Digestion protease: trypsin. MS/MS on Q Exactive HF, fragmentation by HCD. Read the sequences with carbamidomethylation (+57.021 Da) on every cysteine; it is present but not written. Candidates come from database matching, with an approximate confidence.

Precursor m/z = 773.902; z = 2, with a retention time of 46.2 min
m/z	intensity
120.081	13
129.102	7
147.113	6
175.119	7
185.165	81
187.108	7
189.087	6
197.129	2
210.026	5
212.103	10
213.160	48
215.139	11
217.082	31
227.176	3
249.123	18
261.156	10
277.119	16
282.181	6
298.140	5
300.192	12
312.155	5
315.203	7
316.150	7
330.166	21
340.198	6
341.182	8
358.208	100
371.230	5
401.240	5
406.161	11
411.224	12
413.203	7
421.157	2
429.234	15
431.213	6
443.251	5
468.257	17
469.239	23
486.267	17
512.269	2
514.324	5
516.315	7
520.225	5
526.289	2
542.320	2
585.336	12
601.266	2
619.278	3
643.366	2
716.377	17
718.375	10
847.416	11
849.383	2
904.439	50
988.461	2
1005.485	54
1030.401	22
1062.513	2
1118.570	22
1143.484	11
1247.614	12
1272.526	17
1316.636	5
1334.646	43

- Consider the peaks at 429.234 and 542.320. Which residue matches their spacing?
  The residue mass of leucine or isoleucine (L/I) is 113.084, which matches the gap of 113.086.

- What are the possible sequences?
    LVSELTGMMVQPNK	very high, 99%

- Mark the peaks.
  129.102 y1-H2O, 147.113 y1, 185.165 a2, 187.108 internal-VS, 189.087 internal-SE-CO, 197.129 internal-LT-H2O, 212.103 internal-PN, 213.160 b2, 215.139 internal-LT, 217.082 internal-SE, 261.156 y2, 282.181 b3-H2O, 298.140 internal-VSE-H2O, 300.192 b3, 312.155 internal-SEL-H2O, 316.150 internal-VSE, 330.166 internal-SEL, 340.198 y3-H2O, 341.182 y3-NH3, 358.208 y3, 401.240 a4, 411.224 b4-H2O, 421.157 internal-TGMM, 429.234 b4, 431.213 internal-SELT, 468.257 y4-H2O, 469.239 y4-NH3, 486.267 y4, 514.324 a5, 542.320 b5, 585.336 y5, 643.366 b6, 716.377 y6, 847.416 y7, 904.439 y8, 988.461 y9-NH3, 1005.485 y9, 1118.570 y10, 1247.614 y11, 1316.636 y12-H2O, 1334.646 y12